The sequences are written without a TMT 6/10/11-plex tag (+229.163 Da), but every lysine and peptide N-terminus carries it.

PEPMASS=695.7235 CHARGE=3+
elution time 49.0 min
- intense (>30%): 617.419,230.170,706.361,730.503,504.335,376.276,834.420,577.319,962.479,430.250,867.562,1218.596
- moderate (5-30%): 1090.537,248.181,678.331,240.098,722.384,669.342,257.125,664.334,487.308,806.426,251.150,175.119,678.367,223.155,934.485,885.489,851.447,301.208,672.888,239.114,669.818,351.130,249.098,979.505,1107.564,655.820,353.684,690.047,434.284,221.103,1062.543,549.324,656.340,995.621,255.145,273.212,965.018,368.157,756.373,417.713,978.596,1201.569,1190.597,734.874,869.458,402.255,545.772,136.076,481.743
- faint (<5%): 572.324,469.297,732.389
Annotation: 376.276 = y_1 +K; 504.335 = y_2 +Q; 617.419 = y_3 +L; 730.503 = y_4 +L; 867.562 = y_5 +H; 434.284 = y_5²⁺; 995.621 = y_6 +Q; 301.208 = b_1 +A; 430.250 = b_2 +E; 577.319 = b_3 +F; 706.361 = b_4 +E; 834.420 = b_5 +Q; 962.479 = b_6 +Q; 1090.537 = b_7 +Q; 1218.596 = b_8 +Q; 678.331 = b_9²⁺ +H; 734.874 = b_10²⁺ +L; 487.308 = y_2-NH3; 978.596 = y_6-NH3; 1201.569 = b_8-NH3; 669.818 = b_9-NH3²⁺; 273.212 = a_1; 402.255 = a_2; 549.324 = a_3; 678.367 = a_4; 806.426 = a_5; 934.485 = a_6; 1062.543 = a_7; 1190.597 = a_8; 690.047 = precursor-NH3³⁺; 223.155 = int HL-CO; 251.150 = int HL; 257.125 = int QQ; 230.170 = tag ion
Possible peptides:
1. AEFEQQQQHLLQK (99%)
PTMs: only the fixed ones | Chemical formula: C87[13C]8H151N23[15N]2O27 | Theoretical neutral mass: 2084.1420 Da | Error: +3.2 ppm | Intensity explained: 76% | Cleavages seen: 12 of 12 | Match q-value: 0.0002

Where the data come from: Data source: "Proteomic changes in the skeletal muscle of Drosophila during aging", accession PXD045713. Sample organism: Drosophila melanogaster. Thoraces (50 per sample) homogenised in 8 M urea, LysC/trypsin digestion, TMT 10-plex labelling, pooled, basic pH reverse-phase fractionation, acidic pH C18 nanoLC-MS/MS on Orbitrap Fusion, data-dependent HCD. The sample: run type: fraction series; strain: w1118; material: thorax (skeletal muscle), male; mixed conditions: age 1 week and 8 weeks; fraction: 15. Proteins were proteolysed with trypsin. MS2 spectra: HCD, acquired on Orbitrap Fusion.